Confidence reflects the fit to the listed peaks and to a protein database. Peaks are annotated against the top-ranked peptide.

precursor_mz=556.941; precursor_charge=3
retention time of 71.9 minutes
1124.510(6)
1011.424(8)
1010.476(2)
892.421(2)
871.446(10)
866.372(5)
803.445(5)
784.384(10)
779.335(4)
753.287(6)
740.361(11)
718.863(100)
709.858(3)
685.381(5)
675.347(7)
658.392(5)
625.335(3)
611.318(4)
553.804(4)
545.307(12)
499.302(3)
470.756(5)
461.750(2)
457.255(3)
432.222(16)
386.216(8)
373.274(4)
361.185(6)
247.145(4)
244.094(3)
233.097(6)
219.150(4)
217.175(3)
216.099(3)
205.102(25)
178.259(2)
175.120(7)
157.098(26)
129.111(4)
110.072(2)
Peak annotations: 175.120 y1, 361.185 y3, 432.222 y4, 545.307 y5, 658.392 y6, 553.804 y9^2, 611.318 y10^2, 675.347 y11^2, 718.863 y12^2, 784.384 y13^2, 233.097 b2, 1011.424 b8, 1124.510 b9, 709.858 y12-18^2, 205.102 a2, 216.099 SQ internal
Proposed sequence: TMSQDRYEIIAGER (confident)
Calculated mass: 1667.7937 Da
Matched intensity: 64%
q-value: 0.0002
Observed mass: 1667.801 Da
Order not shown by the fragments: R6-E8, G12-E13
Another precursor seems to contribute: NEGEWIPNR (2+, m/z 557.77): 244.094 b2, 386.216 y3, 499.302 y4, 685.381 y5, 871.446 y7

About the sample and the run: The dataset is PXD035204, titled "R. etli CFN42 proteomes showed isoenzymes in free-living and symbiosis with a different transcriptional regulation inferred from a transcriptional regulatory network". Sample: Rhizobium etli CFN 42. Sample conditions: strain: CFN42; material: bacteroids from root nodules; setting: symbiosis with Phaseolus vulgaris; time: 18 days post-inoculation. The protease used was trypsin. Spectra were acquired by HCD fragmentation; the instrument was LTQ.